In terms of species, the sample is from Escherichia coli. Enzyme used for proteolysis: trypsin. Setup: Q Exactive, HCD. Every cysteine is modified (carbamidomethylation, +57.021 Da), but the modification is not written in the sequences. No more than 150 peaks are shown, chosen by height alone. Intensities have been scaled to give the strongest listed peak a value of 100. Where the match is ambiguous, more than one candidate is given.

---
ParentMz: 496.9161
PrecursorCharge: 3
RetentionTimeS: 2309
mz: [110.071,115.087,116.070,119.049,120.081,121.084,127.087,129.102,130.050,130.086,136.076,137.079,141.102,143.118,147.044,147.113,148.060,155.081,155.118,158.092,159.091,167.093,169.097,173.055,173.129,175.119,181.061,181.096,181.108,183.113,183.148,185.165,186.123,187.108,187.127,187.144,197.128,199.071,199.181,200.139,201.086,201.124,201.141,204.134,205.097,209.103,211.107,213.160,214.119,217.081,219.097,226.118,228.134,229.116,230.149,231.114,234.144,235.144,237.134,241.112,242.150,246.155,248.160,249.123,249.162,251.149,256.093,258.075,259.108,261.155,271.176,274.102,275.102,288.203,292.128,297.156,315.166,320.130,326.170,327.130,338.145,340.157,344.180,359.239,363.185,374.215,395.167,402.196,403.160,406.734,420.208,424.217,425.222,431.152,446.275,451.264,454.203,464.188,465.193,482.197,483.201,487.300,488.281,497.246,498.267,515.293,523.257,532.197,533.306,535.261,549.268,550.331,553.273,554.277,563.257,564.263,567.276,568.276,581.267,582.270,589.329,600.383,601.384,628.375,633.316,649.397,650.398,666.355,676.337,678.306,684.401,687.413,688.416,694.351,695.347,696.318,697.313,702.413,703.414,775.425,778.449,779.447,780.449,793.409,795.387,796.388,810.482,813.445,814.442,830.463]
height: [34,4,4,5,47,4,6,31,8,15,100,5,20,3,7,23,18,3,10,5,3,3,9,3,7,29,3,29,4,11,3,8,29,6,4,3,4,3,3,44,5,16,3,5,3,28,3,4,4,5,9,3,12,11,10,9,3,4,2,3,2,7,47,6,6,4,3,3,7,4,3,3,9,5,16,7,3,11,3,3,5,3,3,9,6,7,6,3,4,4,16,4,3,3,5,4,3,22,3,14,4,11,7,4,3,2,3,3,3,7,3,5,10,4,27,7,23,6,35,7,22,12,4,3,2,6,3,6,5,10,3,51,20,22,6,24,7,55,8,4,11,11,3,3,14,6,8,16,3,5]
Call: HAEGSVLVEFGDTK - very high
Monoisotopic mass: 1487.7256 Da
Species: Escherichia coli
Measured neutral mass: 1487.726 Da
Stretches of unproven order: none
Ion assignments:
248.16  y2
120.08  Imm-F
581.27  b6
110.07  Imm-H
129.10  y1-H2O
209.10  b2
563.26  b6-H2O
696.32  y6
147.11  y1
567.28  y5
694.35  b7
464.19  b5-H2O
420.21  y4
130.09  y1-NH3
482.20  b5
795.39  y7
553.27  a6
678.31  y6-H2O
230.15  y2-H2O
582.27  b6 iso1
564.26  b6-H2O iso1
666.36  a7
796.39  y7 iso1
568.28  y5 iso1
249.16  y2 iso1
363.19  y3
395.17  b4
676.34  y13++
338.15  b3
181.11  a2
483.20  b5 iso1
554.28  a6 iso1
121.08  Imm-F iso1
116.07  y2-NH3++
465.19  b5-H2O iso1
402.20  y4-H2O
549.27  y5-H2O
274.10  EGS internal
454.20  a5
256.09  EGS-H2O internal
Probable second peptide in the scan: YQLTELAR, charge 2, m/z 497.27; its peaks: y1 175.12, y2 246.16, b2 292.13, y3 359.24, y4 488.28, y5 589.33, y6 702.41